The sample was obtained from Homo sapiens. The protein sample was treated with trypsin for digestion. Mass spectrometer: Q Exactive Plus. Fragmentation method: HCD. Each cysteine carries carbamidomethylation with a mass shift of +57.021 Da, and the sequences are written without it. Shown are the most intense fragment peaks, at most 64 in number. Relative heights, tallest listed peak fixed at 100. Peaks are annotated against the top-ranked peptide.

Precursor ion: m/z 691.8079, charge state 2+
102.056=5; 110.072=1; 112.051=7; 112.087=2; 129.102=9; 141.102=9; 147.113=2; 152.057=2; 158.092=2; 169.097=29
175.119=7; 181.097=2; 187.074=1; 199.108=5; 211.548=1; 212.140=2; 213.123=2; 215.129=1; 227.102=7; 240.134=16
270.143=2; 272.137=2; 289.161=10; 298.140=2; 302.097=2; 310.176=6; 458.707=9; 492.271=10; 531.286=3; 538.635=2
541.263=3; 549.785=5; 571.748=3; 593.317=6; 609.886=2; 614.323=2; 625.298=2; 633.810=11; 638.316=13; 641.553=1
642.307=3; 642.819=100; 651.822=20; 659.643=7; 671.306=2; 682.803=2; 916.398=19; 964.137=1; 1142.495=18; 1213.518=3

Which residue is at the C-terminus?
Arginine, written R.

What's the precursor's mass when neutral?
The value is 1381.601 Da, the product of (m/z − 1.00728) and 2.

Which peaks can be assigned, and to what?
ion	m/z
imm. E	102.056
imm. R-NH3	112.087
y1-NH3	158.092
y1	175.119
b2	187.074
y3-NH3	272.137
y3	289.161
b3	302.097
y9-H3PO4(2+)	492.271
y5	531.286
y9(2+)	541.263
y10-H3PO4(2+)	549.785
y6-H3PO4	614.323
prec-H3PO4(2+)	642.819
b6	671.306
prec-H2O(2+)	682.803

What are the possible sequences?
GEDVNRT(+79.97)LEGGR, 99%

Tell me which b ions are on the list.
b2, b3 and b6.